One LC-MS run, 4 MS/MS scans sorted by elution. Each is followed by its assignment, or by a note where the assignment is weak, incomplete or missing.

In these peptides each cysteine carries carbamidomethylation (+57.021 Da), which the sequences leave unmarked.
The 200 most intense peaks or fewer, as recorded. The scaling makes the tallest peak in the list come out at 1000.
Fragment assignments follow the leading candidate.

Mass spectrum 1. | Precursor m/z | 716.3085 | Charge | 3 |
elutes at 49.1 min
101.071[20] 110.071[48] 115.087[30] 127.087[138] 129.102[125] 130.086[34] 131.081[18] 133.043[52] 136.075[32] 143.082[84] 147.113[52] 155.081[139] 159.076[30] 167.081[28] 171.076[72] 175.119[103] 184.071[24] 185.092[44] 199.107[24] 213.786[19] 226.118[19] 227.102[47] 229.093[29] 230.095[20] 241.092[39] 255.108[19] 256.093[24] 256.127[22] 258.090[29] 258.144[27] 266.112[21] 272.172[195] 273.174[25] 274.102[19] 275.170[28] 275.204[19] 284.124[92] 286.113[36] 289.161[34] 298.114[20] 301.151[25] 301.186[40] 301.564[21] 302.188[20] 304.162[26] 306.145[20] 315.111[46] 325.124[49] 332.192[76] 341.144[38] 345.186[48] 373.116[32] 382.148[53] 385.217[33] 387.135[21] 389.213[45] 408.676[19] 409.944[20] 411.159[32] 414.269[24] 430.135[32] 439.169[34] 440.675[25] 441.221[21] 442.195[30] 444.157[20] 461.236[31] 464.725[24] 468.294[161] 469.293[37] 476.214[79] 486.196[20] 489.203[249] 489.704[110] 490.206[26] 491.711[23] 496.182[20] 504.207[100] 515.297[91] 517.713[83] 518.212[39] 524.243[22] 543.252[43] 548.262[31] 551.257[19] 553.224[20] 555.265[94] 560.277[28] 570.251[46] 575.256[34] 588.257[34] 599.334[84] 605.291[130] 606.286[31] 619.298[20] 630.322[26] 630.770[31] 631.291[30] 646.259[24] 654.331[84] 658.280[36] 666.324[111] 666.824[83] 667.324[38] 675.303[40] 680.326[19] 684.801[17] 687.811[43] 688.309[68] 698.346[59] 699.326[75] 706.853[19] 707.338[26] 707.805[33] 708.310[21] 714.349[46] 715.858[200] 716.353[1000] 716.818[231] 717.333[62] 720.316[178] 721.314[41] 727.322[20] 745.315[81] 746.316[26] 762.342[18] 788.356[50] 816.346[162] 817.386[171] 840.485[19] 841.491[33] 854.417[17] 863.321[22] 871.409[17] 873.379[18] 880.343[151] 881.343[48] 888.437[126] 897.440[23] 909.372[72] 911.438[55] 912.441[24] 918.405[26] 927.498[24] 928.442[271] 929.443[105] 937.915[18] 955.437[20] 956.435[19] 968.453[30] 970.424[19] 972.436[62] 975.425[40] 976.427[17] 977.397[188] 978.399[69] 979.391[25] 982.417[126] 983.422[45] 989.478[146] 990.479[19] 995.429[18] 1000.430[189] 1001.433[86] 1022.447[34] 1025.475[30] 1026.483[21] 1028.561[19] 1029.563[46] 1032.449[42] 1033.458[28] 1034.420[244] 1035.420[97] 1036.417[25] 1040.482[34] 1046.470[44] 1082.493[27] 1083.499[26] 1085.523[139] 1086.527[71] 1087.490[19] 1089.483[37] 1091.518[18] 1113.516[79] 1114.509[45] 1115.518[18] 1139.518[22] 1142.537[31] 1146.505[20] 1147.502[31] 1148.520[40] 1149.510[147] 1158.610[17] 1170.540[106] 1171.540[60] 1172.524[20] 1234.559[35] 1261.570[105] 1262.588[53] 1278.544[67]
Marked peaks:
147.113,y1
275.170,y2
332.192,y3
461.236,y4
548.262,y5
605.291,y6
720.316,y7
880.343,y8
440.675,y8++
977.397,y9
489.203,y9++
1034.420,y10
517.713,y10++
1147.502,y11
159.076,b2
274.102,b3
588.257,b6
1000.430,b10
1113.516,b11
1170.540,b12
129.102,y1-H2O
130.086,y1-NH3
258.144,y2-NH3
863.321,y8-NH3
256.093,b3-H2O
570.251,b6-H2O
982.417,b10-H2O
491.711,b10-H2O++
131.081,a2
1142.537,a12
266.112,int APS(+27.99)-H2O
284.124,int APS(+27.99)
315.111,int GPC
373.116,int PCD
101.071,immonium Q
133.043,immonium C(cam)
489.704,y9++ iso1
490.206,y9++ iso2
518.212,y10++ iso1
721.314,y7 iso1
881.343,y8 iso1
978.399,y9 iso1
983.422,b10-H2O iso1
1001.433,b10 iso1
1035.420,y10 iso1
1036.417,y10 iso2
1114.509,b11 iso1
1115.518,b11 iso2
1171.540,b12 iso1
Peptide matches:
  ASDADKEAPS(+27.99)IGPCDGSEGQK - 0.50
  AS(+27.99)DADKEAPSIGPCDGSEGQK - 0.15
  ASDADK(+27.99)EAPSIGPCDGSEGQK - 0.05

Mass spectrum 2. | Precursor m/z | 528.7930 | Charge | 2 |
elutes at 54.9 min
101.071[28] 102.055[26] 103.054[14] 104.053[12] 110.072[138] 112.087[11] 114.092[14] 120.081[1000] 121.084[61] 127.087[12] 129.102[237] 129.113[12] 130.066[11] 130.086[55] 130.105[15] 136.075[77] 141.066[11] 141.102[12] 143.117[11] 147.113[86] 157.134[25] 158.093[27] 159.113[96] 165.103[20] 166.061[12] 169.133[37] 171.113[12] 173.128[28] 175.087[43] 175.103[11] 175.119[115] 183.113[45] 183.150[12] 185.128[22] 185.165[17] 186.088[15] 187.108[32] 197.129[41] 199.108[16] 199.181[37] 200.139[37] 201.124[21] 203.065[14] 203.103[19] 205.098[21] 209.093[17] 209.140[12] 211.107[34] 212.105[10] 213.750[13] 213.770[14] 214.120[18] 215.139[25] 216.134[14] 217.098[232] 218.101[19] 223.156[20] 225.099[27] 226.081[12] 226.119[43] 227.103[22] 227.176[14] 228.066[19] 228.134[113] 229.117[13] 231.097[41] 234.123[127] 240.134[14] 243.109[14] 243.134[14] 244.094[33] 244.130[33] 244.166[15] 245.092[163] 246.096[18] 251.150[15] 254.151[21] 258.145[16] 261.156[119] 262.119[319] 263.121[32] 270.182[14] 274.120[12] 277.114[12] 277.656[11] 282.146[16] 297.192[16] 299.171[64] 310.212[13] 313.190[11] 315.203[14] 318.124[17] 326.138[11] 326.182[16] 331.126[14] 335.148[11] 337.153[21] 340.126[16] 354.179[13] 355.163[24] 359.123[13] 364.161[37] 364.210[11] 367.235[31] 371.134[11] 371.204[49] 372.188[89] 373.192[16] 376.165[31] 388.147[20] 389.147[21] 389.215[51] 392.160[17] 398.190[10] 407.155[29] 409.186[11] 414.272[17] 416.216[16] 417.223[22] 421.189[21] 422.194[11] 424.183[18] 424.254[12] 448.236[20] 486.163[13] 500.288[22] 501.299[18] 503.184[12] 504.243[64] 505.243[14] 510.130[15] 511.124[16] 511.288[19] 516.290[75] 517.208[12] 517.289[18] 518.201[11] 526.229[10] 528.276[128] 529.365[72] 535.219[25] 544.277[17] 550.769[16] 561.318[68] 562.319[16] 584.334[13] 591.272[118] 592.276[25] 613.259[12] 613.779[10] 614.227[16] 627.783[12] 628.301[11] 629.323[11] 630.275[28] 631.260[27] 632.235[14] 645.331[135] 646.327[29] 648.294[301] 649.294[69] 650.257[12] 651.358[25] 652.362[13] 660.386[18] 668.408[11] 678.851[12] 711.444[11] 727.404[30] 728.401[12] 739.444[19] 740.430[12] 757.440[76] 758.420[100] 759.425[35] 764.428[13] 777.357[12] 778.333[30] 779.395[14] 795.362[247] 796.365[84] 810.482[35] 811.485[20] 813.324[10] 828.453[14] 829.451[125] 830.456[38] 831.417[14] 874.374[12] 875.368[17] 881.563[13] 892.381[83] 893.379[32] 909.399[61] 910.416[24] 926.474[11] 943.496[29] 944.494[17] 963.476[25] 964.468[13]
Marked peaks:
175.119,y1
417.223,y3
516.290,y4
645.331,y5
758.420,y6
829.451,y7
943.496,y8
228.134,b2
299.171,b3
158.093,y1-NH3
628.301,y5-NH3
926.474,y8-NH3
211.107,b2-NH3
282.146,b3-NH3
200.139,a2
101.071,immonium Q
102.055,immonium E
112.087,immonium R-NH3
129.113,immonium R
517.289,y4 iso1
759.425,y6 iso1
830.456,y7 iso1
944.494,y8 iso1
Peptide matches:
  LNALEVQNR - 0.90

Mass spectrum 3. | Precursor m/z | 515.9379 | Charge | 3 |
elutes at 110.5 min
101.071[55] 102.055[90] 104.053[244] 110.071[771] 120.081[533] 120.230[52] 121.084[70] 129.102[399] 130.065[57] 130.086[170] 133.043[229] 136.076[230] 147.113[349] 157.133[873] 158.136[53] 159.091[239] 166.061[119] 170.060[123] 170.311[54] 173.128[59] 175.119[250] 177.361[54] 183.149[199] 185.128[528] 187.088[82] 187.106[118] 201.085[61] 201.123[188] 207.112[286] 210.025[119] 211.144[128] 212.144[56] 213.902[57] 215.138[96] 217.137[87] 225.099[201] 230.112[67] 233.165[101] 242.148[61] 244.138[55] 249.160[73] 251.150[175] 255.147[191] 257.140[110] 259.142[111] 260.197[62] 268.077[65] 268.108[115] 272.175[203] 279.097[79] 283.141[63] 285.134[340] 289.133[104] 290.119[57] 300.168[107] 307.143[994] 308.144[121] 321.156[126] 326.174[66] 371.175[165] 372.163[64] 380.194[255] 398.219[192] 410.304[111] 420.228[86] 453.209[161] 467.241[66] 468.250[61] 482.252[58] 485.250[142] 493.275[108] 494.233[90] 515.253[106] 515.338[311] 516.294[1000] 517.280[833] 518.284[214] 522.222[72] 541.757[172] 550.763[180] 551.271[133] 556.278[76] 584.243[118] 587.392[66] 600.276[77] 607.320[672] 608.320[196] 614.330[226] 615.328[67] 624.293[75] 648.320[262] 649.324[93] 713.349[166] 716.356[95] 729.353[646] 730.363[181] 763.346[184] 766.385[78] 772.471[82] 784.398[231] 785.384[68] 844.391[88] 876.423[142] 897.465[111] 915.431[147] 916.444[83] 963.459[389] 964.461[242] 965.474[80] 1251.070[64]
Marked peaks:
147.113,y1
307.143,y2
420.228,y3
259.142,y4++
648.320,y5
763.346,y6
876.423,y7
963.459,y8
550.763,y9++
624.293,y10++
716.356,y12++
185.128,b2
897.465,b8
129.102,y1-H2O
130.086,y1-NH3
289.133,y2-H2O
290.119,y2-NH3
541.757,y9-H2O++
157.133,a2
371.175,int PLC
372.163,int FHS
398.219,int LFH
453.209,int HSLD
485.250,int LFHS
104.053,immonium M
110.071,immonium H
120.081,immonium F
133.043,immonium C(cam)
121.084,immonium F iso1
158.136,a2 iso1
308.144,y2 iso1
649.324,y5 iso1
964.461,y8 iso1
Peptide matches:
  LALFHSLDMPLCK isolated at M+1 - 0.99

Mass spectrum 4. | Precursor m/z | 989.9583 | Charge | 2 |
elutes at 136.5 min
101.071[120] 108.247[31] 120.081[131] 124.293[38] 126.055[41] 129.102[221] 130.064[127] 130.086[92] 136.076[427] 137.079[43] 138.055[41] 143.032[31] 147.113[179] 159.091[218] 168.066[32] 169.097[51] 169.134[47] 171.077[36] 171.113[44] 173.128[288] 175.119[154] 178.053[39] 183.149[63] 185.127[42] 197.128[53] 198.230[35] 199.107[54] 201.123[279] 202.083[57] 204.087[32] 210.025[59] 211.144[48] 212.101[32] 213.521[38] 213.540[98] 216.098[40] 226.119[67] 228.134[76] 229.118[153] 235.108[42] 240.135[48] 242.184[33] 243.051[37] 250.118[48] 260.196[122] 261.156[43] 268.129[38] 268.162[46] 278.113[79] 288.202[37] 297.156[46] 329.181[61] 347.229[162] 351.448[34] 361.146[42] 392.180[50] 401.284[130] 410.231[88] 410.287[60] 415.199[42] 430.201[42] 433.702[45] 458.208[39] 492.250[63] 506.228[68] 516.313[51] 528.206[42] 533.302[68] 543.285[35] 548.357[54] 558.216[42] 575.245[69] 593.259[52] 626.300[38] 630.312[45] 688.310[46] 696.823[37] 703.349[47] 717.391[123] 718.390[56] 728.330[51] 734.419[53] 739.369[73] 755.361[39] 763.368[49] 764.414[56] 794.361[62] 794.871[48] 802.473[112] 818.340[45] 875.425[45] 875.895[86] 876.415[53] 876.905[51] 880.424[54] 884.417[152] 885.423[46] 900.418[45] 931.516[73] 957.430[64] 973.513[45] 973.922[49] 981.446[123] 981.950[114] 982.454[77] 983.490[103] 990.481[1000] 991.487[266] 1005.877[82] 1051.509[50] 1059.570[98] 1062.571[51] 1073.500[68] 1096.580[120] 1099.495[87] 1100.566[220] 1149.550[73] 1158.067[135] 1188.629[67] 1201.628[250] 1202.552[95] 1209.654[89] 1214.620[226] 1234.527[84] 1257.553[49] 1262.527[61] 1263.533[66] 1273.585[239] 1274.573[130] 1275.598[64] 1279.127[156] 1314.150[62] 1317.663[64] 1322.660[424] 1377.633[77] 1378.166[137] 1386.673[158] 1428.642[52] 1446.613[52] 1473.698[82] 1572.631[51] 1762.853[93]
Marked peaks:
147.113,y1
260.196,y2
347.229,y3
533.302,y4
717.391,y6
1051.509,y9
1202.552,y10
1273.585,y11
1386.673,y12
1473.698,y13
794.361,y14++
875.895,y15++
229.118,b2
392.180,b3
506.228,b4
593.259,b5
1262.527,b11
1446.613,b13
129.102,y1-H2O
130.086,y1-NH3
242.184,y2-H2O
575.245,b5-H2O
201.123,a2
1234.527,a11
981.446,precursor-NH3++
136.076,immonium Y
159.091,immonium W
137.079,immonium Y iso1
718.390,y6 iso1
981.950,precursor-NH3++ iso1
982.454,precursor-NH3++ iso2
1263.533,b11 iso1
Peptide matches:
  DLYNSIAEGNYPSWSLK with a sodium ion in place of a proton (+21.982 Da) (unlocalised) - 0.90

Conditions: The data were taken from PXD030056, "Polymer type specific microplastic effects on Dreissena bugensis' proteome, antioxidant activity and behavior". The sample under study is from Dreissena rostriformis bugensis. The protein sample was treated with trypsin for digestion. Spectrometer: Q Exactive HF-X.